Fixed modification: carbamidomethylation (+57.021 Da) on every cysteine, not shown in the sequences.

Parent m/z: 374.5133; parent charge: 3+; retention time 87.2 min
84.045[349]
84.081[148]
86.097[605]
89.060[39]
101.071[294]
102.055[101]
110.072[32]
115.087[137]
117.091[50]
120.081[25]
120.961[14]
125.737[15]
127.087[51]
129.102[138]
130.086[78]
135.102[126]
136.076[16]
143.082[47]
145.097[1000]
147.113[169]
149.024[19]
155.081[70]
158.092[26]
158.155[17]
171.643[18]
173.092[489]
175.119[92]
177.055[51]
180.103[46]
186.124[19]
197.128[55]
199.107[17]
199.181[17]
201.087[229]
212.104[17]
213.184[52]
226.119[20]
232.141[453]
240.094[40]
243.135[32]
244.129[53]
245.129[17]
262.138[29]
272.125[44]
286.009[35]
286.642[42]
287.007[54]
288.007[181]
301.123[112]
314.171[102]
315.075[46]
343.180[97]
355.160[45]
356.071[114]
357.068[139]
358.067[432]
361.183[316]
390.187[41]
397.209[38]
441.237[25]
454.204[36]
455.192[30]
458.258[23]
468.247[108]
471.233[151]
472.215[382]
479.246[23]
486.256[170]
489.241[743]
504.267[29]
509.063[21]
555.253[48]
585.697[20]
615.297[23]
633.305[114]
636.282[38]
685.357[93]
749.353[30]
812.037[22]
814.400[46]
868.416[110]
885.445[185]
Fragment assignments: a2 (145.097) | y4 (489.241) | immonium L/I (86.097) | b2 (173.092) | y2 (232.141) | y4-NH3 (472.215) | immonium E-H2O (84.045) | y3 (361.183) | immonium Q (101.071) | AE internal (201.087) | y8-CH4SO (885.445) | b5 (486.256) | y4-H2O (471.233) | AA-CO internal (115.087) | b5-H2O (468.247) | AEL internal (314.171) | immonium E (102.055) | y1 (175.119) | b2-H2O (155.081) | b3 (244.129) | AA internal (143.082) | b4-H2O (355.160) | AAE internal (272.125) | y5 (636.282) | EL internal (243.135) | y1-NH3 (158.092) | a5 (458.258) | b3-H2O (226.119)
Top hit: TAAELM[Oxidation]QEGR [confident]
Mods: oxidation on M6
Chemical formula: C44H76N14O18S
Calculated monoisotopic mass: 1120.5183 Da
Protein: Urease subunit alpha (ureA, P14916)
Location: 53-62
Organism: Helicobacter pylori

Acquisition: Recorded for this sample: organism: Helicobacter pylori. Cleavage enzyme: trypsin.